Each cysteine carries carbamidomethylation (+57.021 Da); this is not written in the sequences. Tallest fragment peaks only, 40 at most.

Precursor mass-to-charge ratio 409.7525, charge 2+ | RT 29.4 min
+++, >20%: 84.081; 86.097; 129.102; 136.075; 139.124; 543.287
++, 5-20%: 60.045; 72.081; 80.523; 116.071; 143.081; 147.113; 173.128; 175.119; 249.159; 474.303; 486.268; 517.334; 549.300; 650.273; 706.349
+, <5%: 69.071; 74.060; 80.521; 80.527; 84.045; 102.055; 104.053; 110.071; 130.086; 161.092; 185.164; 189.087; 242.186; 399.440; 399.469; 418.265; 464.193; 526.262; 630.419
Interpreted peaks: y1 +K = 147.113, y4 +TAV = 418.265, y5 +V = 517.334, y6 +L = 630.419, b2 +ST = 189.087, y1-H2O = 129.102, y1-NH3 = 130.086, a1 = 60.045, a2 = 161.092, imm. V = 72.081, imm. T = 74.060, imm. K-NH3 = 84.081, imm. L/I = 86.097
Candidate: STLVTAVK [99%]
Formula: C36H67N9O12
Monoisotopic mass: 817.4909 Da
Precursor error: -0.6 ppm
Bond coverage: 4 of 7
Species: Schistosoma mansoni
Measured neutral mass: 817.490 Da

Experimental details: The sample was prepared from Schistosoma mansoni. Conditions of this sample: material: esophageal fragment of adult worm; time: adult, 45 days after mouse infection. The proteins had been digested by trypsin. Instrument used: Q Exactive HF.